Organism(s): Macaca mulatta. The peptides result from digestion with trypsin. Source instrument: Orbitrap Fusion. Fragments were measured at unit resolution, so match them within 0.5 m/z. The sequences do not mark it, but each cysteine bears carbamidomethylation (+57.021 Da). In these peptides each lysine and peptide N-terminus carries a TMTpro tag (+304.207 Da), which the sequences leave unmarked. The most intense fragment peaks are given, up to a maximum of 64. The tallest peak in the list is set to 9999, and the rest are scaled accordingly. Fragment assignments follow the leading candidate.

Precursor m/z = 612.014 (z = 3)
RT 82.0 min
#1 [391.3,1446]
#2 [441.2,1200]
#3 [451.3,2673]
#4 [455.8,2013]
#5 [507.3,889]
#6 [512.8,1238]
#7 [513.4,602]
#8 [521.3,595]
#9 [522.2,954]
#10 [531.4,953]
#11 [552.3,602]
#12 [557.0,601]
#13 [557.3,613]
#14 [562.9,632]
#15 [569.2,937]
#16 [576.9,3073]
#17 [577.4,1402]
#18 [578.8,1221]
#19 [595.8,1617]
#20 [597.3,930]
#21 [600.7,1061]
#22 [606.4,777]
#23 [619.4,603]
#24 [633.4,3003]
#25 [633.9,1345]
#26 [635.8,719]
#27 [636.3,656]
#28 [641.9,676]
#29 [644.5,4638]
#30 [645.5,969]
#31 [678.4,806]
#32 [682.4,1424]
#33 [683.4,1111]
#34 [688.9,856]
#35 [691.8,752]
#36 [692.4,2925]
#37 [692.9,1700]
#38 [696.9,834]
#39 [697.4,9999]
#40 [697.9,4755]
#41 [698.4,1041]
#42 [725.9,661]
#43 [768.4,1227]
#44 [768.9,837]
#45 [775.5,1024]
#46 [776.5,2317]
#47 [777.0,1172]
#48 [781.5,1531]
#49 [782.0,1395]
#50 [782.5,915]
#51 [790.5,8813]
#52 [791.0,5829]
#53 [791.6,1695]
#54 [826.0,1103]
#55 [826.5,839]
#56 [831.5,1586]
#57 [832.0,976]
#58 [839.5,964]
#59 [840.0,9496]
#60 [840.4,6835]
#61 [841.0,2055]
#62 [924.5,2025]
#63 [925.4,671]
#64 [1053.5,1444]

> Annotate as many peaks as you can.
y(3) at 441.2 | y(4) at 569.2 | y(5) at 682.4 | y(7) at 924.5 | y(8) at 1053.5 | y(9)²⁺ at 595.8 | b(2) at 531.4 | b(3) at 644.5 | b(4) at 781.5 | b(4)²⁺ at 391.3 | b(5)²⁺ at 455.8 | b(6)²⁺ at 512.8 | b(7)²⁺ at 576.9 | b(8)²⁺ at 633.4 | b(9)²⁺ at 697.4 | b(10)²⁺ at 790.5 | b(11)²⁺ at 840.0 | y(4)-NH3 at 552.3 | prec-H2O³⁺ at 606.4 | b(3) M+1 at 645.5 | y(7) M+1 at 925.4

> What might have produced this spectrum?
LLLHENQLQWVH (almost certain, 99%)

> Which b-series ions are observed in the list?
b2, b3, b4, b5, b6, b7, b8, b9, b10 and b11.

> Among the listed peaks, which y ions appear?
y3, y4, y5, y7, y8 and y9.

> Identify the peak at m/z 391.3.
m/z 391.3 is identified as b(4)²⁺, representing the first 4 residues (LLLH), charge 2+.